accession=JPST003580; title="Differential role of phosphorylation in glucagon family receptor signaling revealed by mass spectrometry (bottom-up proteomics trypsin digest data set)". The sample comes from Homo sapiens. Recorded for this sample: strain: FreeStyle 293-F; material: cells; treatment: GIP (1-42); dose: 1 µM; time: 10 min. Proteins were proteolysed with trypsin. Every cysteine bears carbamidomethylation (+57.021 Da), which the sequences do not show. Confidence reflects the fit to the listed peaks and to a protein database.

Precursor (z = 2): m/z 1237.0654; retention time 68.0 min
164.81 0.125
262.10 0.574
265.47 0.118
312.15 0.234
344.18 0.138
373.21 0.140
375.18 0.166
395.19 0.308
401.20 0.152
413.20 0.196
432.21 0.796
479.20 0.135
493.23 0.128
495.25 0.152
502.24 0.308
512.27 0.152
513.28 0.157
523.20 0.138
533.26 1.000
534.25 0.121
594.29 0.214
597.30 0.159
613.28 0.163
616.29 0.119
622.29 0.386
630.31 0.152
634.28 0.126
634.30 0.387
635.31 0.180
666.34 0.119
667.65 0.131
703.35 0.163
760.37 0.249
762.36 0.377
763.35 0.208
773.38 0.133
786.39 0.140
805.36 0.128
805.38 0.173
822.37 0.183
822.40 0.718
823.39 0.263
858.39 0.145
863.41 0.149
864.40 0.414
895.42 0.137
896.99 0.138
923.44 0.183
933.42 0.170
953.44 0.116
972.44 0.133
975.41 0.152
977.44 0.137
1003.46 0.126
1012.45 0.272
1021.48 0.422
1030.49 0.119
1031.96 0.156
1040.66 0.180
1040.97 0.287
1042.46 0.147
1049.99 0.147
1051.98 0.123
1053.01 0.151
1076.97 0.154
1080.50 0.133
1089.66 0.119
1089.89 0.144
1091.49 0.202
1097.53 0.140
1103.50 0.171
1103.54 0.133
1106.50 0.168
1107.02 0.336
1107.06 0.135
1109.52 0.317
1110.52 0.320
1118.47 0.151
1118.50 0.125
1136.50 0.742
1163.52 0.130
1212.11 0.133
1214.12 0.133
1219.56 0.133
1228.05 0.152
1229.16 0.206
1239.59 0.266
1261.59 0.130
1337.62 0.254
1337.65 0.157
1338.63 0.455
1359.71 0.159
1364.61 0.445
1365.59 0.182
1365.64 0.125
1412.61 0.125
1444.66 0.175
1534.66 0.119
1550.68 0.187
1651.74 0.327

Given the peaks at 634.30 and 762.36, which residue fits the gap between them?
Taking the difference yields 128.06, in agreement with glutamine (Q), residue mass 128.06.

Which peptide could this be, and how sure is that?
YFPDVTVTWEVDGTTQTTGIEN
How sure: 99%

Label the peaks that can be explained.
262.10 -> y2; 375.18 -> y3; 432.21 -> y4; 533.26 -> y5; 634.30 -> y6; 762.36 -> y7; 863.41 -> y8; 1021.48 -> y10; 1136.50 -> y11; 1364.61 -> y13; 1550.68 -> y14; 1651.74 -> y15; 622.29 -> b5; 822.40 -> b7; 923.44 -> b8; 1109.52 -> b9; 1337.65 -> b11; 616.29 -> y6-H2O; 1003.46 -> y10-H2O; 1118.50 -> y11-H2O; 1091.49 -> b9-H2O; 594.29 -> a5; 1228.05 -> precursor-H2O^2; 312.15 -> PDV internal; 373.21 -> TTGI internal; 401.20 -> TGIE internal; 413.20 -> PDVT internal; 512.27 -> PDVTV internal; 1110.52 -> b9 iso1

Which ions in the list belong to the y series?
y2, y3, y4, y5, y6, y7, y8, y10, y11, y13, y14 and y15.

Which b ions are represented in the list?
b5, b7, b8, b9 and b11.

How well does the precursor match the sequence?
The calculated m/z is 1237.0739, so the error is -6.9 ppm.